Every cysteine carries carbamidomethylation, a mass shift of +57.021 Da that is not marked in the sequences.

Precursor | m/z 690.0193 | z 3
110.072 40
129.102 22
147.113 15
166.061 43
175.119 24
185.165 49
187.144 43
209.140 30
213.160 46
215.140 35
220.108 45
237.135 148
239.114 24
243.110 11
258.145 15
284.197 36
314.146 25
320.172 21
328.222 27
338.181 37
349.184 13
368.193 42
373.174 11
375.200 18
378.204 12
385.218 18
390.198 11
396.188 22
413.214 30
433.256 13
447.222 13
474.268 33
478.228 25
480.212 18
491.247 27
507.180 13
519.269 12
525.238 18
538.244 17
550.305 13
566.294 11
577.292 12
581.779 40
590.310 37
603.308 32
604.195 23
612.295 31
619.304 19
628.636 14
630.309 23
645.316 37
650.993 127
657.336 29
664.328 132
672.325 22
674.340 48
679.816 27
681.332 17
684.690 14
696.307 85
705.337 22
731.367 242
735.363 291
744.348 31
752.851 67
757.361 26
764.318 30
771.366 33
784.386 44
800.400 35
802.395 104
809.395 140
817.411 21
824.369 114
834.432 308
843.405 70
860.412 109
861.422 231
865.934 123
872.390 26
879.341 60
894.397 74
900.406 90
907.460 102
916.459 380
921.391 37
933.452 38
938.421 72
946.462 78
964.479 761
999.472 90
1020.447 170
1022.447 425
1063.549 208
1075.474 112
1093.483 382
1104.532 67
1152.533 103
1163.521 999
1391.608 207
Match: VHTILISTQHNPDVTNEK with a sodium ion in place of a proton (+21.982 Da); the site is not settled 0.90
Labelled peaks: 147.113 y_1 +K, 390.198 y_3 +NE, 491.247 y_4 +T, 590.310 y_5 +V, 824.369 y_7 +PD(na), 938.421 y_8 +N, 1075.474 y_9 +H, 538.244 y_9^2, 1391.608 y_12 +STQ, 696.307 y_12^2, 752.851 y_13^2 +I, 809.395 y_14^2 +L, 865.934 y_15^2 +I, 916.459 y_16^2 +T, 237.135 b_2 +VH, 338.181 b_3 +T, 433.256 b_8^2, 129.102 y_1-18, 258.145 y_2-18, 373.174 y_3-17, 921.391 y_8-17, 744.348 y_13-17^2, 800.400 y_14-18^2, 907.460 y_16-18^2, 320.172 b_3-18, 731.367 b_13-17^2, 209.140 a_2, 328.222 internal TIL, 110.072 immonium H

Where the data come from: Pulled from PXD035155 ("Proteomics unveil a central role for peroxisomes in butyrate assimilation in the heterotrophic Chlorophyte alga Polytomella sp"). Source organism: Polytomella sp. SAG 198.80. Recorded for this sample: strain: SAG 198.80; material: cells; medium: HAP medium with acetate (1 gC/L); time: exponential growth phase. Proteolytic enzyme: trypsin. Instrument for these spectra: Q Exactive HF.